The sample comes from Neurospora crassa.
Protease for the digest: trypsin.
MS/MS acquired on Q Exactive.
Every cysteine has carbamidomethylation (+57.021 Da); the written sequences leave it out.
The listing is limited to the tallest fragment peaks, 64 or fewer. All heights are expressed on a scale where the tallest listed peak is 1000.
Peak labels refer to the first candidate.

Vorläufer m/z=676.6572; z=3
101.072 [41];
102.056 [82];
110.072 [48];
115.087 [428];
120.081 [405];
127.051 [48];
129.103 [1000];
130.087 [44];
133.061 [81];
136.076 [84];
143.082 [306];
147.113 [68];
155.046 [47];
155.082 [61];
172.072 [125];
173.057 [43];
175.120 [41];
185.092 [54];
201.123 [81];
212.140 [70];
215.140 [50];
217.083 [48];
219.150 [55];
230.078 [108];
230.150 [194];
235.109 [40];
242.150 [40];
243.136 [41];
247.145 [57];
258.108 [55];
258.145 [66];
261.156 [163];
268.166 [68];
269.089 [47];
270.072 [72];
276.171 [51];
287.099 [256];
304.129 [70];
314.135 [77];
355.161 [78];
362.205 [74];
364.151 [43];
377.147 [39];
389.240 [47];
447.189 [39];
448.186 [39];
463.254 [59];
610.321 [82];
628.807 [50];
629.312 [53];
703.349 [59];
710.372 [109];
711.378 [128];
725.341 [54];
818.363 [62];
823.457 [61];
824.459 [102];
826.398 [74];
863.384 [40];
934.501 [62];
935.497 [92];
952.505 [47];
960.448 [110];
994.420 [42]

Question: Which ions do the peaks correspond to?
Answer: y1 +N at 133.061, y2 +K at 261.156, y3 +T at 362.205, y4 +T at 463.254, y5 +F at 610.321, y6 +D at 725.341, y7 +T at 826.398, b2 +AA at 143.082, b3 +D at 258.108, b10 at 960.448, b7-H2O at 629.312, a2 at 115.087, internal DGG at 230.078, internal PTD at 314.135, internal TDF at 364.151, internal DGGF at 377.147, imm. E at 102.056, imm. F at 120.081

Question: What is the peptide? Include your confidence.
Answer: AADGGFKPTDLETDFTTKN [99%]

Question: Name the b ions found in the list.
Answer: b2, b3 and b10.

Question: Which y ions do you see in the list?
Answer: y1, y2, y3, y4, y5, y6 and y7.